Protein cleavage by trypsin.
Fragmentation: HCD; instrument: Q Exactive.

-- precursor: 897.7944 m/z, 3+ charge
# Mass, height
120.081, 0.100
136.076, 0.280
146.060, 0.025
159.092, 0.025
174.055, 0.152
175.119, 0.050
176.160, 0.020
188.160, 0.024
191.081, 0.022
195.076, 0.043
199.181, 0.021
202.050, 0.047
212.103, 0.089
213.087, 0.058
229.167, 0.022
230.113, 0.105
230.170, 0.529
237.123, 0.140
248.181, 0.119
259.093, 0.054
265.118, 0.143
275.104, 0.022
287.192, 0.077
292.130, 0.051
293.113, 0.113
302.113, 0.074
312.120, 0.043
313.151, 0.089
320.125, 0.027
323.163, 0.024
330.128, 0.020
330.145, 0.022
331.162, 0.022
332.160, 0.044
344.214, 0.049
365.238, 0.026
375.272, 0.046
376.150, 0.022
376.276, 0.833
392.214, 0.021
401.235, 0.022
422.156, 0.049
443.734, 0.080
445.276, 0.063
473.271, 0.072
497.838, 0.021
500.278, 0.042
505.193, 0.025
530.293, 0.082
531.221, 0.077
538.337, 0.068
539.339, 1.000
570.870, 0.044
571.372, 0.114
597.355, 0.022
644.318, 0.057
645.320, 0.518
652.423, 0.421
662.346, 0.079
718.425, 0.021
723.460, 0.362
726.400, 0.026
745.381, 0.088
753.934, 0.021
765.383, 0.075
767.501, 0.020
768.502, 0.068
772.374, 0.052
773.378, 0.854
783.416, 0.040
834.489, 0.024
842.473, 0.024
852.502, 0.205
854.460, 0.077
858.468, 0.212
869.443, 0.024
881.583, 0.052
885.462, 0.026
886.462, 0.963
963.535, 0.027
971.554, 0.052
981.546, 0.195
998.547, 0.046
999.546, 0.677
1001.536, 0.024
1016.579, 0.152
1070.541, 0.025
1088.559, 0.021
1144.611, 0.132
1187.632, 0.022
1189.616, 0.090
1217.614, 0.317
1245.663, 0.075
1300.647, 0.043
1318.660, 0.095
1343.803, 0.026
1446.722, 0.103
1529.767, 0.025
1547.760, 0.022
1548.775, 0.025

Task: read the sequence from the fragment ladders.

With a charge of 3+, the precursor at m/z 897.7944 amounts to 2690.361 Da as a neutral molecule.

y series, reading in from the C-terminus, initial value water plus a proton (19.018):
y1 376.276: +357.258 = K(+229.16)
y2 539.339: +163.063 = Y
y3 652.423: +113.084 = L/I
y4 723.460: +71.037 = A
y5 852.502: +129.042 = E
y6 981.546: +129.044 = E
y7 1144.611: +163.065 = Y
y8 1245.663: +101.052 = T
Subtract the last y ion from the whole peptide (MH+): 1445.71 = a gap, left open

Start at 1.007 (a proton) and follow the b series from the N-terminus:
b1 287.192: +286.185 = G with the terminal +229.16
b2 473.271: +186.079 = W
b3 530.293: +57.022 = G
b4 645.320: +115.027 = D
b5 773.378: +128.058 = Q
b6 886.462: +113.084 = L/I
b7 999.546: +113.084 = L/I
b(n) 1217.614: +218.068 = a gap that may be A + M(+15.99), or M + S (this step gives no order)
b(n) 1318.660: +101.046 = T
b(n) 1446.722: +128.062 = Q
b(n) 1547.760: +101.038 = T

That gives [+229.1629]-GWGDQLL(218.068 Da)TQTYEEALYK[+229.1629]; these steps do not settle the rest. L = Leu or Ile.

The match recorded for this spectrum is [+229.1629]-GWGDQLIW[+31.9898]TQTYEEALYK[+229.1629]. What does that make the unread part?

W[+31.9898] accounts for the 218.068 gap (calc. 218.069).
Its calculated mass is 2690.363 Da, and the precursor gives 2690.361.

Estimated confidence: high, 90%
Labelled peaks: 136.076: imm(Y); 159.092: imm(W); 212.103: int TQ-18; 230.113: int TQ; 230.170: cleaved tag; 237.123: int TY-28; 259.093: int EE; 265.118: int TY; 275.104: int YE-18; 287.192: b1; 292.130: int W[+31.9898]T-28; 293.113: int YE; 302.113: int W[+31.9898]T-18; 312.120: int EEA-18; 313.151: int TQT-18; 320.125: int W[+31.9898]T; 330.128: int EEA; 331.162: int TQT; 332.160: int IW[+31.9898]; 376.276: y1; 422.156: int YEE; 445.276: a2; 473.271: b2; 530.293: b3; 539.339: y2; 645.320: b4; 652.423: y3; 723.460: y4; 745.381: a5; 773.378: b5; 834.489: y5-18; 852.502: y5; 858.468: a6; 869.443: b6-17; 886.462: b6; 963.535: y6-18; 971.554: a7; 981.546: y6; 999.546: b7; 1144.611: y7; 1189.616: a8; 1217.614: b8; 1245.663: y8; 1300.647: b9-18; 1318.660: b9; 1446.722: b10; 1529.767: b11-18; 1547.760: b11; 1548.775: b11 isotope